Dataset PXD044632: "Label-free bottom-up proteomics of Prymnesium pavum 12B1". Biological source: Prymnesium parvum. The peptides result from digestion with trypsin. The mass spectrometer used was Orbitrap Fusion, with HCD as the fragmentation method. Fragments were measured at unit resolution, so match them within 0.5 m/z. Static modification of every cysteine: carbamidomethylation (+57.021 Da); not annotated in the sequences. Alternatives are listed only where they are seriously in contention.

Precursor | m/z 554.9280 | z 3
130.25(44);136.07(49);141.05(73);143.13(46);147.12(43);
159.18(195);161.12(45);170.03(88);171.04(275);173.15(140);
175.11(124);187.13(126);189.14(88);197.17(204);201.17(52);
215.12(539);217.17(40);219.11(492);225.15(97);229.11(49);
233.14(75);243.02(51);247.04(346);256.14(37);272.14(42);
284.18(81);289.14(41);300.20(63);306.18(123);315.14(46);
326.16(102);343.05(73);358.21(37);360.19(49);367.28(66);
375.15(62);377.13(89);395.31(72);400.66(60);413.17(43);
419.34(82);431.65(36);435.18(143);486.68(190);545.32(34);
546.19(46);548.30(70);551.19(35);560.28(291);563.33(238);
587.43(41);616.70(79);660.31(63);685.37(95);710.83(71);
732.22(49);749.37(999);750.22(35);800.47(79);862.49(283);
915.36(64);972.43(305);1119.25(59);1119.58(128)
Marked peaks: 215.12 -> a2, 972.43 -> y8, 560.28 -> y9²⁺, 486.68 -> y8²⁺, 1119.58 -> y9, 175.11 -> y1, 306.18 -> y2, 326.16 -> b3-H2O, 225.15 -> b2-H2O, 685.37 -> y5, 419.34 -> y3, 800.47 -> y6, 710.83 -> y12²⁺, 548.30 -> y4, 915.36 -> y7, 660.31 -> y11²⁺, 400.66 -> y6²⁺, 243.02 -> b2, 413.17 -> b4-H2O, 289.14 -> y2-NH3
Possible sequences: {"EITSLFGDDHELMR": "near certain, 99%"}
PTMs: none
Chemical formula: C71H111N19O25S
Share of listed intensity explained: 33%
Cleavages seen: 11 of 13
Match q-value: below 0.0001
Precursor neutral mass: 1661.762 Da
Residues the ladder does not order: E1-I2, S4-L5